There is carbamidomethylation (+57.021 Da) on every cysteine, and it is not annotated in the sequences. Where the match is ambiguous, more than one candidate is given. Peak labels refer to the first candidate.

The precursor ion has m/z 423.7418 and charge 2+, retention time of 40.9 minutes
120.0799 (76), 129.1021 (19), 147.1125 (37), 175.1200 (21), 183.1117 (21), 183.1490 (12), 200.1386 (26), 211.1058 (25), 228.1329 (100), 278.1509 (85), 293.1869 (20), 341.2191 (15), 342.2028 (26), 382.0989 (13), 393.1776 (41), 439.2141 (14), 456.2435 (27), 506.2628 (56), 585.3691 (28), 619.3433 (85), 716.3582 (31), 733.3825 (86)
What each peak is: y1 = 147.11 | y2 = 278.15 | y3 = 393.18 | y4 = 506.26 | y5 = 619.34 | y6 = 733.38 | b2 = 228.13 | b3 = 341.22 | y1-H2O = 129.10 | y6-NH3 = 716.36 | b2-NH3 = 211.11 | a2 = 200.14 | internal ILD = 342.20 | internal NILD = 456.24
Top candidate: INILDMK
Assignment confidence: confident, 99%
PTMs: none | Calculated mass: 845.4681 Da | Explained intensity: 76% | Backbone bonds with an ion: 6 of 6 | From protein: Abnormal embryogenesis protein 30 (emb-30, P34441) | Species: Caenorhabditis elegans | Precursor neutral mass: 845.469 Da | Order taken from the database: none

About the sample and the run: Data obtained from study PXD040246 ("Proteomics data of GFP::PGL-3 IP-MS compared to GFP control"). The material is from Caenorhabditis elegans. Experimental condition: material: embryos; treatment: heat stress (26 °C); extract: GFP-Trap immunoprecipitation. Proteolytic enzyme: trypsin. The mass spectrometer used was Orbitrap Exploris 480, with HCD as the fragmentation method.